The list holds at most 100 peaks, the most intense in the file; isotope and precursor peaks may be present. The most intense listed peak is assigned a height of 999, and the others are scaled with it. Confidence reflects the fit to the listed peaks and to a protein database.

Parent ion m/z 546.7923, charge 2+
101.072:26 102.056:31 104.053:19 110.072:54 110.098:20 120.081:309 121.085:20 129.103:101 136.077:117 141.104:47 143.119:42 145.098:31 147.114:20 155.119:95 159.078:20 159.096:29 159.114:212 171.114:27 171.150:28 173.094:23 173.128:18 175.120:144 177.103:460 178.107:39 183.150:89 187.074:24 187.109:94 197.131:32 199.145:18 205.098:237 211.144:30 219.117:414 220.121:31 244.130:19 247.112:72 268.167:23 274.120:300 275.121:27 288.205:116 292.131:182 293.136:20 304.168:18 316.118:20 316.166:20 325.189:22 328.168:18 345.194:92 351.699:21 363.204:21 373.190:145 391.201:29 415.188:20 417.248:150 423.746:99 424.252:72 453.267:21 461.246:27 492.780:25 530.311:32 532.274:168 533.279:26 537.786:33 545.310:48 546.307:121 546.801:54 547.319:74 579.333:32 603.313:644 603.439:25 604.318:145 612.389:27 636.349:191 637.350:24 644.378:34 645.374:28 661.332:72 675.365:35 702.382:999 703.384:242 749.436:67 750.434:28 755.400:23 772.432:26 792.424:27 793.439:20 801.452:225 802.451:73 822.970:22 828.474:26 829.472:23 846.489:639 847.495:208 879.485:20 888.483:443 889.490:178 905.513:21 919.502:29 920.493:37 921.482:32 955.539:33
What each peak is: 702.382: y6; 603.313: y5; 177.103: a2; 888.483: y8; 120.081: F immonium; 274.120: b3-H2O; 703.384: y6 iso1; 205.098: b2; 801.452: y7; 159.114: internal SV-CO; 292.131: b3; 889.490: y8 iso1; 532.274: y4; 417.248: y3; 604.318: y5 iso1; 373.190: b4-H2O; 175.120: y1; 288.205: y2; 187.109: internal SV; 802.451: y7 iso1; 143.119: internal VA-CO; 178.107: a2 iso1; 537.786: prec-H2O++; 102.056: E immonium; 391.201: b4; 171.150: internal VV-CO; 171.114: internal VA; 533.279: y4 iso1; 187.074: internal AD; 351.699: y6++; 363.204: a4; 159.078: internal AD-CO; 415.188: internal VADE; 293.136: b3 iso1; 316.118: internal ADE; 121.085: F immonium iso1; 199.145: internal VV
Ranking:
1. GFSVVADEIR: very strong
Modified residues: none; Formula: C48H77N13O16; Calculated monoisotopic mass: 1091.5611 Da; Backbone bonds with an ion: 8 of 9; Protein: Methyl-accepting chemotaxis protein (MCP) signalling domain (DEACI_1067, A0A8S0WM98); Residues: 510-519

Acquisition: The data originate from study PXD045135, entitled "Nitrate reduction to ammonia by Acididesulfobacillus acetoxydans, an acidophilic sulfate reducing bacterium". The sample was sourced from Acididesulfobacillus acetoxydans. Recorded for this sample: strain: DSM 29876; material: cells; medium: anoxic basal medium with glycerol and yeast extract; time: mid-exponential phase; treatment: nitrate as electron acceptor (20 mM nitrate). Protein cleavage by trypsin. The fragmentation method was HCD, and the measurements were made on Orbitrap Exploris 480.